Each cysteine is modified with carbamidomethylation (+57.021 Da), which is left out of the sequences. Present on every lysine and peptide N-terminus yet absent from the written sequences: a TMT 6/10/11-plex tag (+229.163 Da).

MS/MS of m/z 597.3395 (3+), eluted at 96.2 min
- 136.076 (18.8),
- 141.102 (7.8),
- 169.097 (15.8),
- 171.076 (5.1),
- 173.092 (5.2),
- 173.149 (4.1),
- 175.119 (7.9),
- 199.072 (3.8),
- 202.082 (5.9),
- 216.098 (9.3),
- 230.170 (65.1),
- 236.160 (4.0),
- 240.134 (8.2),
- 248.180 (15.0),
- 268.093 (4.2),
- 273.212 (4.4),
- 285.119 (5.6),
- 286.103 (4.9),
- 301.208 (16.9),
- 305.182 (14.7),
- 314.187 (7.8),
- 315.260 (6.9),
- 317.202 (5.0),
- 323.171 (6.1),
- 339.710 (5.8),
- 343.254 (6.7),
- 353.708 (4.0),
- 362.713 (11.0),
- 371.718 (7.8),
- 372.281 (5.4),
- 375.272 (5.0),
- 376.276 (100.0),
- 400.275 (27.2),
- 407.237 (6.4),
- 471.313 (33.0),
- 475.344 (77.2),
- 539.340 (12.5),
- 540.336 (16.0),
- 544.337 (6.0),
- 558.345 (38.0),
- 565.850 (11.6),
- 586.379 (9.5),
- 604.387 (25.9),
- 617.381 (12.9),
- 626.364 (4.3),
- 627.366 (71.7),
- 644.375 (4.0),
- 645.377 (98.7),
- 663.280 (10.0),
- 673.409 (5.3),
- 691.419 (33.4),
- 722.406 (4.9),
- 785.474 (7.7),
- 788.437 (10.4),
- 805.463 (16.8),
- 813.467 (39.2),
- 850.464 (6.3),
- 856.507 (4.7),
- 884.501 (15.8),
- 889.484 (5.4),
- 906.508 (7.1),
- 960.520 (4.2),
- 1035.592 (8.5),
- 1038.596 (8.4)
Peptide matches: {"AVASSPAATNSEVK": "99%"}
Mods: only the fixed ones
Calculated monoisotopic mass: 1788.9987 Da
Explained intensity: 77%
Backbone bonds with an ion: 12 of 13
From protein: Calmodulin-regulated spectrin-associated protein 3 (CAMSAP3, Q9P1Y5)
Protein's organism: Homo sapiens
Measured neutral mass: 1788.997 Da
Assignments:
  376.276 y1
  475.344 y2
  604.387 y3
  691.419 y4
  805.463 y5
  906.508 y6
  301.208 b1
  400.275 b2
  471.313 b3
  558.345 b4
  645.377 b5
  813.467 b7
  884.501 b8
  586.379 y3-H2O
  673.409 y4-H2O
  788.437 y5-NH3
  889.484 y6-NH3
  960.520 y7-NH3
  540.336 b4-H2O
  627.366 b5-H2O
  273.212 a1
  372.281 a2
  617.381 a5
  785.474 a7
  856.507 a8
  141.102 internal-PA-CO
  169.097 internal-PA
  173.092 internal-AT
  202.082 internal-NS
  216.098 internal-TN
  240.134 internal-PAA
  230.170 tag ion

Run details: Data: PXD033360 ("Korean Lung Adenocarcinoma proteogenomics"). The analysed material came from Homo sapiens. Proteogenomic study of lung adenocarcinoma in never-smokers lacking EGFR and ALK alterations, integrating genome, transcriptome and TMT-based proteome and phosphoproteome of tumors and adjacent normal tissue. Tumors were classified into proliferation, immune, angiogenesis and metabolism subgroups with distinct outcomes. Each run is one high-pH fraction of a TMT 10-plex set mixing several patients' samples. Experimental condition: material: lung tissue; clinical group: never-smoker lung adenocarcinoma without EGFR or ALK alteration; extract: tryptic peptides, high-pH reversed-phase fraction, global proteome; fraction: 10. Enzymatic digestion was performed using trypsin. Recorded with HCD fragmentation (instrument: Q Exactive).